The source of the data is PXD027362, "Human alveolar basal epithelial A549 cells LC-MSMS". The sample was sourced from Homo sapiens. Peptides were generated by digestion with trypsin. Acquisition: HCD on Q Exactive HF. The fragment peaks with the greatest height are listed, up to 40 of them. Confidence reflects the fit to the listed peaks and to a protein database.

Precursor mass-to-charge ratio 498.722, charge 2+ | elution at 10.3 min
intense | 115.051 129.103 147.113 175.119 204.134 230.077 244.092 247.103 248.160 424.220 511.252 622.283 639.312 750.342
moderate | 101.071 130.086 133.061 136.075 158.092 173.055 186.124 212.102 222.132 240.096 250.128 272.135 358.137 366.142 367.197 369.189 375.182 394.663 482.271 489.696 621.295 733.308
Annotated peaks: 147.113 y(1)+; 204.134 y(2)+; 367.197 y(3)+; 424.220 y(4)+; 511.252 y(5)+; 639.312 y(6)+; 115.051 b(2)+; 230.077 b(3)+; 358.137 b(4)+; 129.103 y(1)-H2O+; 130.086 y(1)-NH3+; 186.124 y(2)-H2O+; 621.295 y(6)-H2O+; 622.283 y(6)-NH3+; 750.342 y(7)-NH3+; 375.182 y(7)-H2O++; 173.055 GD internal; 244.092 DQ internal; 101.071 imm Q; 136.075 imm Y
Matches:
* GGDQQSGYGK (99%)
Calculated mass: 995.4308 Da | Intensity explained: 74% | Backbone bonds with an ion: 8 of 9 | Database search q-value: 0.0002 | Protein's organism: Homo sapiens | Measured neutral mass: 995.429 Da | Stretches of unproven order: none